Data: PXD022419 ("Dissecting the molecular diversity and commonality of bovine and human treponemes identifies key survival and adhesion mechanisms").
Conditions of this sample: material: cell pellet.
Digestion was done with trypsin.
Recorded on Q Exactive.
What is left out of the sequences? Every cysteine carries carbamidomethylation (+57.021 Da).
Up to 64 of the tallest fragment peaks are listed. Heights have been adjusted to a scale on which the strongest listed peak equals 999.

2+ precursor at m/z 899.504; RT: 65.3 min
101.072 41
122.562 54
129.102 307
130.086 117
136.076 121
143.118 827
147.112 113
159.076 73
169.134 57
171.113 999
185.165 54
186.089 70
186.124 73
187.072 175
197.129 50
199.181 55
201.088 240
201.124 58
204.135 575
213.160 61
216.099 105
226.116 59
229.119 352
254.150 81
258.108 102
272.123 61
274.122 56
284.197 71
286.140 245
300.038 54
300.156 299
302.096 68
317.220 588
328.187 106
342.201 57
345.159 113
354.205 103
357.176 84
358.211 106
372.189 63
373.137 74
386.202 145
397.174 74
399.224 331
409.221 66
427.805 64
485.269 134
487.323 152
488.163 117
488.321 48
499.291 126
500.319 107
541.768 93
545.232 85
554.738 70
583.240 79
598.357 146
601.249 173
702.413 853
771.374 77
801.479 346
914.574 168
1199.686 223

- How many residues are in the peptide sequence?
  Peptide length = 18 residues.

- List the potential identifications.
  AVLDAEGDILVSQGIIGK - near certain, 99%

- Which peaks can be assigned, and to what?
  101.072 imm Q
129.102 y1-H2O
130.086 y1-NH3
143.118 a2
147.112 y1
159.076 internal-DA-CO
171.113 b2
185.165 internal-VL-CO
186.089 internal-QG
186.124 y2-H2O
187.072 internal-DA
201.088 internal-AE
201.124 internal-LD-CO
204.135 y2
213.160 internal-VL
216.099 internal-SQ
229.119 internal-LD
258.108 internal-AEG
284.197 b3
286.140 internal-GDI
300.156 internal-LDA
302.096 internal-EGD
317.220 y3
328.187 internal-VLD
342.201 internal-DIL
372.189 internal-VSQG
373.137 internal-DAEG
386.202 internal-SQGI
399.224 b4
487.323 y5
598.357 y6-NH3
702.413 y7
801.479 y8
914.574 y9
1199.686 y12

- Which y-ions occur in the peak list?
  y1, y2, y3, y5, y7, y8, y9 and y12.

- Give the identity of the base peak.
  It is b2 at m/z 171.113: the first 2 residues (AV), charge 1+.

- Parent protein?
  Uncharacterized protein (TPHV1_300019, A0A0B7GV27, Treponema phagedenis), residues 406 to 423; number of other genes with the same peptide: 1.

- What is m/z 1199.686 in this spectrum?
  mz=1199.686; ion=y12; description=the last 12 residues (GDILVSQGIIGK), charge 1+